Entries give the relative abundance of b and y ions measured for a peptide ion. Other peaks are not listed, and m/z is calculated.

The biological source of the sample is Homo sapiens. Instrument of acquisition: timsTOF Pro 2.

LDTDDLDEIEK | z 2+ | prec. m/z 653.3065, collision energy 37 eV
229.1183(271) <b2>
276.1554(426) <y2>
389.2395(559) <y3>
445.1929(342) <b4>
518.2820(999) <y4>
560.2198(400) <b5>
633.3090(781) <y5>
673.3039(355) <b6>
746.3931(298) <y6>
788.3309(226) <b7>
861.4200(595) <y7>
917.3735(249) <b8>
976.4470(591) <y8>
1030.4575(107) <b9>
1077.4946(786) <y9>
1159.5001(204) <b10>
1192.5216(484) <y10>

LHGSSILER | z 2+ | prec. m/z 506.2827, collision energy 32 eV
251.1503(461) <b2>
304.1616(690) <y2>
308.1717(300) <b3>
395.2037(224) <b4>
417.2456(233) <y3>
530.3297(419) <y4>
595.3198(398) <b6>
617.3617(250) <y5>
704.3937(953) <y6>
708.4039(38) <b7>
761.4152(999) <y7>
837.4465(220) <b8>
898.4741(127) <y8>

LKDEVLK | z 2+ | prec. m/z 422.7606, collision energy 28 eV
260.1969(325) <y2>
357.2133(106) <b3>
359.2653(524) <y3>
486.2558(216) <b4>
488.3079(365) <y4>
585.3243(418) <b5>
603.3348(620) <y5>
698.4083(299) <b6>
731.4298(999) <y6>

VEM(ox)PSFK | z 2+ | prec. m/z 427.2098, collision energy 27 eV
376.1537(58) <b3>
381.2133(625) <y3>
478.2660(889) <y4>
560.2385(316) <b5>
625.3014(451) <y5>
754.3440(999) <y6>

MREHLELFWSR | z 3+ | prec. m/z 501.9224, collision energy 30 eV
262.1510(546) <y2>
277.6288(535) <b4++>
398.6922(568) <b6++>
417.1915(426) <b3>
448.2303(513) <y3>
455.2342(999) <b7++>
475.7584(519) <y7++>
528.7684(633) <b8++>
554.2504(808) <b4>
595.2987(742) <y4>
667.3344(279) <b5>
708.3828(279) <y5>
796.3770(546) <b6>
837.4254(617) <y6>
909.4611(480) <b7>
950.5094(628) <y7>
1056.5295(126) <b8>
1087.5684(49) <y8>